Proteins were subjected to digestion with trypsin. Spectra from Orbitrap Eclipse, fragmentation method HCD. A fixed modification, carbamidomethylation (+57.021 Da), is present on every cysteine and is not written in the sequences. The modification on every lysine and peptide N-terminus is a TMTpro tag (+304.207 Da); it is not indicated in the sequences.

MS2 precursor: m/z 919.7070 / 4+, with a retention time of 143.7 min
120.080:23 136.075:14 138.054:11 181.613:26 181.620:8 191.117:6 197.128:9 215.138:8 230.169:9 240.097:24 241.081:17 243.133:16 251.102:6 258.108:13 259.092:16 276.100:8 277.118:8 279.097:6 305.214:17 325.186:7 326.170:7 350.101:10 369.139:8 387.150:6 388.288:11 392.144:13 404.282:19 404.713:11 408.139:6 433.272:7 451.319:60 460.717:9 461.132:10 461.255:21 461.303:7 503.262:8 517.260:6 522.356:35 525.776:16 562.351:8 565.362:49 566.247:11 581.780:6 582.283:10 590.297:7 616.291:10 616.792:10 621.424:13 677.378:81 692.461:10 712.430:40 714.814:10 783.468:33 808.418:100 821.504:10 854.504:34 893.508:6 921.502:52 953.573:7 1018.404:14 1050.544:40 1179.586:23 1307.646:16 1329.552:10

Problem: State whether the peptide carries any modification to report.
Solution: Yes, the following: oxidation on M20.

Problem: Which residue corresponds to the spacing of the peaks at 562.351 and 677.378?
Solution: The spacing comes out at 115.027. That corresponds to aspartate (D), residue mass 115.027.

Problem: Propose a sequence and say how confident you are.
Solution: VGTDMLEEQITAFEDYVQSM(ox)DVAAFNK (confidence 0.99)

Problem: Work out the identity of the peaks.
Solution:
120.080: imm. F
136.075: imm. Y
197.128: IT-H2O internal
215.138: IT internal
240.097: EQ-H2O internal
241.081: EE-H2O internal
243.133: LE internal
251.102: DY-CO internal
258.108: EQ internal
259.092: EE internal
277.118: FE internal
279.097: DY internal
305.214: tag ion
350.101: SM(ox)D internal
369.139: EEQ-H2O internal
387.150: EEQ internal
392.144: FED internal
404.282: b1
408.139: EDY internal
451.319: y1
461.303: b2
562.351: b3
565.362: y2
677.378: b4
712.430: y3
783.468: y4
808.418: b5
854.504: y5
893.508: a6
921.502: b6
953.573: y6
1050.544: b7
1179.586: b8
1307.646: b9

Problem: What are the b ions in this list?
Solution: b1, b2, b3, b4, b5, b6, b7, b8 and b9.